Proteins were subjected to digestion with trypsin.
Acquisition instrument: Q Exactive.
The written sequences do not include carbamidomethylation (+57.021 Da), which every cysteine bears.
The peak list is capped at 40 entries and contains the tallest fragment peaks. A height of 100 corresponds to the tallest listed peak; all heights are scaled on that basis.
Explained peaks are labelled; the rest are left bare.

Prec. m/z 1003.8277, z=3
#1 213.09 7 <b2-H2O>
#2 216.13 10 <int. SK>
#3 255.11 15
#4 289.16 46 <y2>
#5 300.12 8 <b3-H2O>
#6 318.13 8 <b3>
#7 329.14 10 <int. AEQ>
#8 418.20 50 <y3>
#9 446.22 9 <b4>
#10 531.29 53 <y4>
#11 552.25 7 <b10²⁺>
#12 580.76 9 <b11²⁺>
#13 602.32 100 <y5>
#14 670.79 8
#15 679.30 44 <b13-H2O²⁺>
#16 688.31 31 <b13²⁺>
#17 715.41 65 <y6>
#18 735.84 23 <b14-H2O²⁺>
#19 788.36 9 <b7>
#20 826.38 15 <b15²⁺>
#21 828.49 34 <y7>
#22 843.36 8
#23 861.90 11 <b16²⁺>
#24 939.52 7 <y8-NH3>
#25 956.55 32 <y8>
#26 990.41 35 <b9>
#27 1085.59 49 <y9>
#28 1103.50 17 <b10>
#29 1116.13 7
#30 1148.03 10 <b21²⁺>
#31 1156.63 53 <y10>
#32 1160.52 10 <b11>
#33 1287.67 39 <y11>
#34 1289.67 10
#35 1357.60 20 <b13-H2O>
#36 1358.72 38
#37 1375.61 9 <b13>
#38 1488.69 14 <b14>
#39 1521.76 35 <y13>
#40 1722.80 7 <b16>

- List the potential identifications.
  [Acetyl]-STSKPNMSDLGQSLYAMAEQLIALENR - confident, 99%

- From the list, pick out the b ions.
  b3, b4, b7, b9, b10, b11, b13, b14, b15, b16 and b21.